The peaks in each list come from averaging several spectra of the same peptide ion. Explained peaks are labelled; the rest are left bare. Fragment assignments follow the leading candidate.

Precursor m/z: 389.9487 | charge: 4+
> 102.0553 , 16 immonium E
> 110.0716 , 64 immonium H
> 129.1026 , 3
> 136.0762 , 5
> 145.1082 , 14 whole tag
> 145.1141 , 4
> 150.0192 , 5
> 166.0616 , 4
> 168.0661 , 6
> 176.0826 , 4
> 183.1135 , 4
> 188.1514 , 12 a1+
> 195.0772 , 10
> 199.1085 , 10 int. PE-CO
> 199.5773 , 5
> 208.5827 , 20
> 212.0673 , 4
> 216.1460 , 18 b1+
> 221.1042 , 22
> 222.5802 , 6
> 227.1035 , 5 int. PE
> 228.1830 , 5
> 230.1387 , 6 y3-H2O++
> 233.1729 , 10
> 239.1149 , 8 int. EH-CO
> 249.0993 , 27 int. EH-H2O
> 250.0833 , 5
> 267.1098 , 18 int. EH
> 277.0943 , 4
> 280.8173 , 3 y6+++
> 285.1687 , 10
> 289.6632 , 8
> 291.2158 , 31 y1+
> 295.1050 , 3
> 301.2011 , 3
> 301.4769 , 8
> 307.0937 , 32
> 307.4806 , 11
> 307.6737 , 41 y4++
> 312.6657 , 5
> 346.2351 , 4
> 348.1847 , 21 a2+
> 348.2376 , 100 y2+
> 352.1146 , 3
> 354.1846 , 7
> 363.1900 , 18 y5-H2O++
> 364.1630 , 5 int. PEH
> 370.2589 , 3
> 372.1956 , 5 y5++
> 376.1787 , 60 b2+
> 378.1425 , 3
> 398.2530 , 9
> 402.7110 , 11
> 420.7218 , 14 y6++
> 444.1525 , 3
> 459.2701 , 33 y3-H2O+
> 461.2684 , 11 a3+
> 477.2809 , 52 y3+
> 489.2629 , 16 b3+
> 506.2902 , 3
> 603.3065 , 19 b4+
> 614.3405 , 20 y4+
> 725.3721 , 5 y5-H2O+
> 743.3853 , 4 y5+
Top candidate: [iTRAQ4plex]-AC[Carbamidomethyl]LNNPEHEGK[iTRAQ4plex]
Certainty: 0.99
Modified residues: an iTRAQ 4-plex tag on the N-terminus, carbamidomethylation on C2 and an iTRAQ 4-plex tag on K11
Formula: C59[13C]6H105N19[15N]2O21S
Calculated monoisotopic mass: 1555.7657 Da
Residues the ladder does not order: none

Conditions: Organism of origin: Plasmodium falciparum. Acquired with HCD fragmentation.